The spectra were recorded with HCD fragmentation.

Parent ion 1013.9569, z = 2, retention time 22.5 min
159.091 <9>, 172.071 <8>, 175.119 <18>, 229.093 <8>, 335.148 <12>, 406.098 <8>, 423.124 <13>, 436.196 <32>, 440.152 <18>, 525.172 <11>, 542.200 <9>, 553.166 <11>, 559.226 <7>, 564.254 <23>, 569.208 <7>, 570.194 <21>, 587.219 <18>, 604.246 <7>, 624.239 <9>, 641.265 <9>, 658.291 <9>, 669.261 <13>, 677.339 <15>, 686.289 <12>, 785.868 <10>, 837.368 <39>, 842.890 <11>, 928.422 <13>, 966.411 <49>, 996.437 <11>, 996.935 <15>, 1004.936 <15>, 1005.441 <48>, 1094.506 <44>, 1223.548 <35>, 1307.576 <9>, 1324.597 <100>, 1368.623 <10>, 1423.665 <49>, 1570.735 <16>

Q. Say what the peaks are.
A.
  172.071 b2
  175.119 y1
  229.093 b3
  335.148 y2
  436.196 y3
  440.152 b5-NH3
  564.254 y4
  587.219 b6-NH3
  604.246 b6
  677.339 y5
  686.289 b7-NH3
  785.868 y12(2+)
  837.368 y6
  842.890 y13(2+)
  928.422 y15(2+)
  966.411 y7
  1005.441 prec-NH3(2+)
  1094.506 y8
  1223.548 y9
  1307.576 y10-NH3
  1324.597 y10
  1423.665 y11
  1570.735 y12

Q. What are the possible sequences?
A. GNGNNFVTEKEC(cam)LQTC(cam)R
Conf.: 99%

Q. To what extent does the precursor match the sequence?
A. The computed m/z is 1013.9571; the error is therefore -0.2 ppm.

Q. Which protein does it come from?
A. Protein AMBP (AMBP, P02760), residues 266 to 282.